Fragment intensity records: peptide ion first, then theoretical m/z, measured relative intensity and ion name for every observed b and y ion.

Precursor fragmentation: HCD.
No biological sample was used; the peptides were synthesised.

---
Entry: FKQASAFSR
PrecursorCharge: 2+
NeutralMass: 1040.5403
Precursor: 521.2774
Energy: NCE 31
masses: [175.1190, 262.1510, 276.1707, 383.6957, 404.2292, 409.2194, 447.7432, 475.2664, 480.2565, 562.2984, 567.2885, 638.3256, 766.3842]
heights: [7, 3, 34, 1, 17, 4, 30, 3, 6, 1, 20, 45, 100]
ann: ["y1", "y2", "b2", "y7^2", "b3", "y3", "y8^2", "b4", "y4", "b5", "y5", "y6", "y7"]

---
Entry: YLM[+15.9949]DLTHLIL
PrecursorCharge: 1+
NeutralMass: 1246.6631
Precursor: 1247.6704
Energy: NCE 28
masses: [495.3289, 539.2170, 596.3766, 652.3011, 709.4607, 753.3488, 890.4077, 1003.4918, 1116.5758]
heights: [22, 4, 11, 3, 5, 9, 41, 100, 80]
ann: ["y4", "b4", "y5", "b5", "y6", "b6", "b7", "b8", "b9"]

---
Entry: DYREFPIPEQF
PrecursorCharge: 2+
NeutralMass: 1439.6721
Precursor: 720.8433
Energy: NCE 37
masses: [166.0863, 279.0975, 294.1448, 356.1585, 404.6848, 423.1874, 435.1987, 520.2402, 564.2413, 633.3243, 711.3097, 808.3624, 877.4454, 921.4465, 1018.4993, 1147.5419, 1275.6005]
heights: [37, 6, 44, 12, 12, 5, 20, 51, 29, 1, 54, 44, 3, 100, 2, 22, 2]
ann: ["y1", "b2", "y2", "b5^2", "b6^2", "y3", "b3", "y4", "b4", "y5", "b5", "b6", "y7", "b7", "b8", "b9", "b10"]

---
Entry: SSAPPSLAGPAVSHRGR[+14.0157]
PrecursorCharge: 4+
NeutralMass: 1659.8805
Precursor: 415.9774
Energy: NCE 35
masses: [175.0713, 189.1346, 246.1084, 246.1561, 270.1617, 298.5070, 313.6777, 317.5141, 343.1612, 363.2119, 398.7305, 402.2572, 440.2140, 447.2568, 472.6004, 475.7676, 511.2861, 527.2460, 539.3161, 567.8282, 611.3442, 626.3481, 640.3301, 659.8705, 708.3969, 725.4165, 796.4537]
heights: [11, 16, 3, 8, 4, 22, 13, 1, 9, 23, 61, 1, 2, 66, 4, 100, 88, 11, 2, 18, 25, 13, 13, 30, 11, 1, 1]
ann: ["b2", "y1", "b3", "y2", "y4^2", "y8^3", "y5^2", "y9^3", "b4", "y6^2", "y7^2", "y3", "b5", "y8^2", "y14^3", "y9^2", "y10^2", "b6", "y4", "y11^2", "y12^2", "y5", "b7", "y13^2", "y14^2", "y6", "y7"]